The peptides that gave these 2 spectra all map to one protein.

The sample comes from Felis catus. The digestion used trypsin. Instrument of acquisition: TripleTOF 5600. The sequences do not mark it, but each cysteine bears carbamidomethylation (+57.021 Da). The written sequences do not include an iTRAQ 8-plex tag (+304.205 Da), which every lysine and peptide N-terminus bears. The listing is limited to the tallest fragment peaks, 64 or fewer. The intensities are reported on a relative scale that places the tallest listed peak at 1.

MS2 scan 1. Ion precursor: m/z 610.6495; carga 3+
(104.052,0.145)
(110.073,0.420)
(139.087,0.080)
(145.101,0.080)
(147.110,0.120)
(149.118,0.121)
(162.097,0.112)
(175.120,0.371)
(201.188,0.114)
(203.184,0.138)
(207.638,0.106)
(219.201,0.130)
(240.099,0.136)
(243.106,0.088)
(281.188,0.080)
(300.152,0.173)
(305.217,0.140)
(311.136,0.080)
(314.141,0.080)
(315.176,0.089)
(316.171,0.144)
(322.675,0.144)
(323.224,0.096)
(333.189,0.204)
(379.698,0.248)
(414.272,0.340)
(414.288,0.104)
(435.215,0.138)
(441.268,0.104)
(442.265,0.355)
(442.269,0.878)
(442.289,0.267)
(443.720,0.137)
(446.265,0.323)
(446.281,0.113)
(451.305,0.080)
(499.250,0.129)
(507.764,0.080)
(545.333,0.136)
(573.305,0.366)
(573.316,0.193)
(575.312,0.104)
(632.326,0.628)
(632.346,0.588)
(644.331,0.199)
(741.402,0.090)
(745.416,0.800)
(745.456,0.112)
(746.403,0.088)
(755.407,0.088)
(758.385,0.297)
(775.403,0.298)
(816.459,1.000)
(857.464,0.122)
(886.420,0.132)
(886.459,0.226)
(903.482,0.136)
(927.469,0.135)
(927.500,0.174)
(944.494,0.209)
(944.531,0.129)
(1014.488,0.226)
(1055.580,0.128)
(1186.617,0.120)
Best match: HMANQQALGELSAR (90%)
Labelled peaks: [(104.052, "imm M"), (110.073, "imm H"), (175.120, "y1+"), (315.176, "y3-H2O+"), (322.675, "b3++"), (333.189, "y3+"), (379.698, "b4++"), (414.272, "a1+"), (435.215, "b5-NH3++"), (442.269, "b1+"), (446.265, "y4+"), (499.250, "b6-NH3++"), (507.764, "b6++"), (573.316, "b2+"), (575.312, "y5+"), (632.346, "y6+"), (745.416, "y7+"), (758.385, "b4+"), (816.459, "y8+"), (886.459, "b5+"), (927.500, "y9-NH3+"), (944.531, "y9+"), (1186.617, "y11+")]

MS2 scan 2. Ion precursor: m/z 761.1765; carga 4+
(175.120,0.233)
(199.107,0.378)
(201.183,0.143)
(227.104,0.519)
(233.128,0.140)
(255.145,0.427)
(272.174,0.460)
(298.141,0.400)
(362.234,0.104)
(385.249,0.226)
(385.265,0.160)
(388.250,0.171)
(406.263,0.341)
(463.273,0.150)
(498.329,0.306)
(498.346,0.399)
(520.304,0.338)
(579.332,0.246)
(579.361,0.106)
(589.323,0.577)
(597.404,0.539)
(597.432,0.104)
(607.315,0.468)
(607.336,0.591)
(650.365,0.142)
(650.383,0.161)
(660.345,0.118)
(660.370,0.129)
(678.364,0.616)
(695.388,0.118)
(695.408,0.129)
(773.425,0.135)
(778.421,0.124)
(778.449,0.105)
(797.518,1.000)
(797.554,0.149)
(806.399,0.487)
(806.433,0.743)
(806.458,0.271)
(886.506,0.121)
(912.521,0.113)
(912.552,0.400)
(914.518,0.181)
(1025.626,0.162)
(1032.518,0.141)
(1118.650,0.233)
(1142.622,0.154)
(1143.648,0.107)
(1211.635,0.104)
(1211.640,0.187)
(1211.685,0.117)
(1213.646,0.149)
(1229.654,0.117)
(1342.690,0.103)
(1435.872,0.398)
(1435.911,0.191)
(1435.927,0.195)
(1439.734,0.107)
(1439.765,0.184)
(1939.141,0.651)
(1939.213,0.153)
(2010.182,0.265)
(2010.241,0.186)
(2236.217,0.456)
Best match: TGGSAQPEAPYSRPSLLIDSLVLLPR (99%)
Labelled peaks: [(175.120, "y1+"), (199.107, "PE-CO internal"), (227.104, "PE internal"), (255.145, "y2-NH3+"), (272.174, "y2+"), (298.141, "PEA internal"), (385.249, "y3+"), (406.263, "b1+"), (463.273, "b2+"), (498.346, "y4+"), (520.304, "b3+"), (589.323, "b4-H2O+"), (597.404, "y5+"), (607.336, "b4+"), (650.383, "a5+"), (660.370, "b5-H2O+"), (678.364, "b5+"), (797.518, "y7+"), (806.433, "b6+"), (912.552, "y8+"), (1025.626, "y9+"), (1032.518, "b8+"), (1118.650, "y20++"), (1435.872, "y13+"), (1939.141, "y17+"), (2010.182, "y18+")]

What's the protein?
Laminin subunit beta 2 (LAMB2, A0ABI8ASV9).